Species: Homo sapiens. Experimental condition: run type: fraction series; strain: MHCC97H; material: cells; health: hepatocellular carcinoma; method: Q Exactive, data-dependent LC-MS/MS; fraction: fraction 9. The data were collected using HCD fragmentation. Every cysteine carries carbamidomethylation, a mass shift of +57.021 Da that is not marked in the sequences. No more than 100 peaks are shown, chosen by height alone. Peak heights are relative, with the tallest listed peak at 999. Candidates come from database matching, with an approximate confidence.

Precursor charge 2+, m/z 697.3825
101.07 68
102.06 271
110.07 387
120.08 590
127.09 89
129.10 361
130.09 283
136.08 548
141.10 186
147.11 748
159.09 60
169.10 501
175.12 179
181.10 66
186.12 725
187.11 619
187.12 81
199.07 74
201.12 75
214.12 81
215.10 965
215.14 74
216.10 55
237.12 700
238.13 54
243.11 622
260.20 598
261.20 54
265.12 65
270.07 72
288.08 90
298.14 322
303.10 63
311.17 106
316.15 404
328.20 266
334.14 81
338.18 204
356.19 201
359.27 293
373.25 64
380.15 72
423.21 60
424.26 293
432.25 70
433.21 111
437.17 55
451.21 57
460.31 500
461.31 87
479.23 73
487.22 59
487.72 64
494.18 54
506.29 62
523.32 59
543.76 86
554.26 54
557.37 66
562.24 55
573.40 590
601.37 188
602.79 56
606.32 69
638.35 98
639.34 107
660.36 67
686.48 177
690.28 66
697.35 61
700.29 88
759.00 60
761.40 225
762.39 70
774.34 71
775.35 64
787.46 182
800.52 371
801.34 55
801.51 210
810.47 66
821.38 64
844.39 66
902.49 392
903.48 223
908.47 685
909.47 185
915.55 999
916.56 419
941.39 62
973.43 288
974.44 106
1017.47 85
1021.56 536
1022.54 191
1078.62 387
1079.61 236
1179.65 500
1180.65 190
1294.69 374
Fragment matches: 147.11 [y1 +K]; 260.20 [y2 +L]; 359.27 [y3 +V]; 460.31 [y4 +T]; 573.40 [y5 +L]; 686.48 [y6 +I]; 800.52 [y7 +N]; 915.55 [y8 +N[Deamidated]]; 1078.62 [y9 +Y]; 1294.69 [y11 +DT]; 215.10 [b2 +VD]; 316.15 [b3 +T]; 821.38 [b7]; 129.10 [y1-H2O]; 130.09 [y1-NH3]; 639.34 [y11-NH3(2+)]; 298.14 [b3-H2O]; 187.11 [a2]; 201.12 [int(TV)]; 215.14 [int(LT)]; 237.12 [int(TY-CO)]; 265.12 [int(TY)]; 380.15 [int(DTY)]; 136.08 [Imm-Y]; 216.10 [b2 13C]; 238.13 [int(TY-CO) 13C]; 261.20 [y2 13C]; 461.31 [y4 13C]; 916.56 [y8 13C]
Candidates:
  VDTYN[Deamidated]NILTVLK	likely
  VDTYNN[Deamidated]ILTVLK	unlikely
Same sequence; the site is what is uncertain.
Protein match: Vacuolar protein sorting-associated protein 35 (VPS35, Q96QK1) | Residues: 406-417 | Species: Homo sapiens | Neutral mass: 1392.750 Da